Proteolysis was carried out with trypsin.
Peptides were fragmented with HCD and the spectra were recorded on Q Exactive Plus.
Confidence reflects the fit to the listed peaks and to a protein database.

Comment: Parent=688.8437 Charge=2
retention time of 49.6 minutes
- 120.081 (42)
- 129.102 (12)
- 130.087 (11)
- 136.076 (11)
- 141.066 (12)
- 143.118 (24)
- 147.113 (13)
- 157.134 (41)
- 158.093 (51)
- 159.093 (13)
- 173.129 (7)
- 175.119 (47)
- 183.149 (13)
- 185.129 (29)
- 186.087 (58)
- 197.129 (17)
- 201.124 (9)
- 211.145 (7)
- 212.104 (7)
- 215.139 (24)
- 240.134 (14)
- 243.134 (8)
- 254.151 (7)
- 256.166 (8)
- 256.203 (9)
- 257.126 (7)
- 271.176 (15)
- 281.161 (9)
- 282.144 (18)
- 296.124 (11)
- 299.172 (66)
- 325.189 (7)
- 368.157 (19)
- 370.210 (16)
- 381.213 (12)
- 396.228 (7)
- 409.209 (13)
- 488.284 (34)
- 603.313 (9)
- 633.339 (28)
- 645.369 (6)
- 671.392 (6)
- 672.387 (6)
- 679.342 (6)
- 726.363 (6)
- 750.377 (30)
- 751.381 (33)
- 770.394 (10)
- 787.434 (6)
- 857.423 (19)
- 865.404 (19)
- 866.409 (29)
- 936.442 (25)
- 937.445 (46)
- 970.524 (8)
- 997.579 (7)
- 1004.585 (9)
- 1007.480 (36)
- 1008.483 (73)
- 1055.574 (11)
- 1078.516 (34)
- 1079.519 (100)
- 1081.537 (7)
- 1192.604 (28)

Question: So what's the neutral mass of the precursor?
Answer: The m/z less the proton mass (1.00728), all multiplied by 2, is 1375.673 Da.

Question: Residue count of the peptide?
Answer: Residue count: 13.

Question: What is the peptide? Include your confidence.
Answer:
1. NALAAADFDLAER (99%)

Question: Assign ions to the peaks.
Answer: 175.119 -> y1, 488.284 -> y4, 603.313 -> y5, 750.377 -> y6, 865.404 -> y7, 936.442 -> y8, 1007.480 -> y9, 1078.516 -> y10, 186.087 -> b2, 299.172 -> b3, 370.210 -> b4, 281.161 -> b3-H2O, 282.144 -> b3-NH3, 158.093 -> a2, 271.176 -> a3, 256.166 -> internal-ALA, 120.081 -> imm F

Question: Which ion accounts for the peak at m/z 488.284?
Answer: That peak, m/z 488.284, is y4: the last 4 residues (LAER), charge 1+.